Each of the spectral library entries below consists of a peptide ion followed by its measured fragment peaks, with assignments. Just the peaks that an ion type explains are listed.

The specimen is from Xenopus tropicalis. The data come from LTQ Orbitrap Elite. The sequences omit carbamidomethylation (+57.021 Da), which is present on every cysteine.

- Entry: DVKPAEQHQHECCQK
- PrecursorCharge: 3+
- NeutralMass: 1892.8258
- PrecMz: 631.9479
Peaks
141.1016,"0.03" internal PA-CO
147.1122,"0.08" y1
169.0969,"0.13" internal PA
187.1073,"0.44" a2
215.1014,"0.03" b2
257.1609,"0.06" y2-H2O
258.1437,"0.12" y2-NH3
266.1248,"0.03" internal QH
275.1712,"0.03" y2
298.1394,"0.10" internal PAE
426.1976,"0.08" internal PAEQ
431.1736,"0.03" y6 2+
435.2018,"0.07" y3
486.1973,"0.02" y7-H2O 2+
517.8869,"0.03" y12 3+
560.5848,"0.07" y13 3+
563.2564,"0.13" internal PAEQH
578.2076,"0.02" y4-NH3
595.2286,"0.15" y4
618.7551,"0.02" y9-H2O 2+
619.2477,"0.06" y9-NH3 2+
627.7596,"0.03" y9 2+
683.2710,"0.03" y10-H2O 2+
691.3136,"0.12" internal PAEQHQ
692.2916,"0.08" y10 2+
706.2664,"0.02" y5-H2O
724.2760,"0.12" y5
727.7977,"0.12" y11 2+
767.3232,"0.06" y12-H2O 2+
767.8112,"0.19" y12-NH3 2+
776.3237,"1.00" y12 2+
840.3742,"0.07" y13 2+
840.8704,"0.09" y13 2+ 13C
861.3315,"0.24" y6
971.3897,"0.05" y7-H2O
972.3674,"0.08" y7-NH3
989.3943,"0.08" y7
1126.4559,"0.08" y8
END
Posterior probability: 99%

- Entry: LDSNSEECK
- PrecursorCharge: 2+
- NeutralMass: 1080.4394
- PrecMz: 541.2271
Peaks
84.0813,"0.04" imm(K-NH3)
86.0969,"1.00" imm(L/I)
129.1023,"0.04" y1-H2O
147.1129,"0.04" y1
201.1234,"0.28" a2
202.0822,"0.05" internal SN
229.1185,"0.25" b2
307.1438,"0.25" y2
418.1745,"0.06" y3-H2O
436.1867,"0.05" y3
565.2260,"0.06" y4
652.2595,"0.21" y5
749.2662,"0.04" y6-NH3
766.2991,"0.05" y6
853.3394,"0.35" y7
950.3466,"0.06" y8-H2O
968.3605,"0.21" y8
END
Posterior probability: 99%

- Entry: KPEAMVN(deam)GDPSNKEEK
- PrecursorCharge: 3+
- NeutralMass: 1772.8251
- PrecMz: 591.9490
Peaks
129.1018,"0.64" y1-H2O
130.0858,"0.15" y1-NH3
147.1123,"0.23" y1
157.0961,"0.08" internal PS-CO
173.0543,"0.08" internal N(deam)G
185.0906,"0.07" internal PS
199.1066,"0.04" internal PE-CO
203.0827,"0.04" internal AM
209.1268,"0.04" b2-NH3
226.1532,"0.15" b2
227.1015,"0.10" internal PE
258.1437,"0.23" y2-H2O
270.1082,"0.07" internal GDP
276.1544,"0.21" y2
288.0815,"0.24" internal N(deam)GD
298.1377,"0.29" internal PEA
332.1278,"0.04" internal EAM
337.1860,"0.08" b3-H2O
387.1461,"0.04" internal VN(deam)GD
387.1886,"0.08" y3-H2O
407.2036,"0.13" y7-H2O 2+
416.2120,"1.00" y7 2+
426.2345,"0.11" b4
427.2304,"0.09" internal PSNK
429.1786,"0.21" internal PEAM
431.1937,"0.03" internal EAMV
528.2468,"0.10" internal PEAMV
533.2929,"0.11" y4
539.2604,"0.07" b5-H2O
540.2491,"0.07" b5-NH3
556.2686,"0.14" internal PSNKE
557.2714,"0.48" b5
559.7535,"0.07" y10 2+
628.3459,"0.04" a6
647.3322,"0.16" y5
656.3416,"0.47" b6
685.3152,"0.10" b13 2+
716.3565,"0.07" y6-H2O
734.3648,"0.37" y6
771.3663,"0.12" b7
813.4016,"0.04" y7-H2O
828.3938,"0.08" b8
831.4159,"0.65" y7
925.4032,"0.11" b9-H2O
926.4014,"0.12" b9-NH3
943.4129,"0.53" b9
1003.4684,"0.08" y9
1118.4924,"0.22" y10
END
Posterior probability: 99%

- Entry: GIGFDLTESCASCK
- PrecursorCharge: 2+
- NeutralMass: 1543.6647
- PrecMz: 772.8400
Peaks
120.0808,"0.40" imm(F)
129.1018,"0.04" y1-H2O
130.0863,"0.05" y1-NH3
143.1176,"0.91" a2
147.1125,"0.07" y1
171.1125,"0.36" b2
177.1020,"0.37" internal GF-CO
205.0967,"0.21" internal GF
228.1338,"0.42" b3
231.0968,"0.03" internal TE
248.0705,"0.05" internal SC
263.1025,"0.08" internal FD
289.1318,"0.04" y2-H2O
307.1425,"0.27" y2
319.1072,"0.04" internal SCA
320.1234,"0.44" internal GFD
347.2067,"0.16" a4
375.2012,"0.03" b4
377.1458,"0.03" y3-NH3
394.1748,"0.34" y3
433.2071,"0.08" internal IGFD
447.2009,"0.03" y4-H2O
462.2339,"0.08" a5
465.2122,"0.21" y4
472.2197,"0.08" b5-H2O
490.2282,"0.10" b5
575.3141,"0.04" a6
585.2991,"0.04" b6-H2O
603.3107,"0.03" b6
625.2406,"0.23" y5
686.3488,"0.02" b7-H2O
694.2634,"0.03" y6-H2O
712.2739,"0.60" y6
823.3068,"0.09" y7-H2O
824.2957,"0.04" y7-NH3
841.3157,"0.49" y7
924.3535,"0.09" y8-H2O
925.3370,"0.04" y8-NH3
942.3630,"1.00" y8
1055.4465,"0.49" y9
1152.4587,"0.08" y10-H2O
1153.4445,"0.05" y10-NH3
1170.4749,"0.61" y10
1317.5447,"0.08" y11
1374.5642,"0.34" y12
END
Posterior probability: 99%

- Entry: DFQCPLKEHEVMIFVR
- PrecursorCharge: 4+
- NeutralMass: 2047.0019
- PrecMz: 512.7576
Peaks
158.0916,"0.06" y1-NH3
175.1186,"0.33" y1
201.1222,"0.06" internal EV-CO
229.1185,"0.04" internal EV
235.1071,"1.00" a2
267.1089,"0.07" internal EH
274.1863,"0.11" y2
276.1325,"0.05" internal FQ
289.0948,"0.06" internal QC
395.1978,"0.05" internal KEH
421.2545,"0.51" y3
468.2812,"0.05" internal PLKE
515.7783,"0.07" y8 2+
534.3350,"0.35" y4
535.3450,"0.07" y4 13C
644.3480,"0.07" y10 2+
665.3807,"0.50" y5
749.4219,"0.08" y12 2+
764.4460,"0.26" y6
893.4880,"0.19" y7
1030.5509,"0.19" y8
1159.5902,"0.06" y9
1160.5760,"0.05" y9 13C
END
Posterior probability: 99%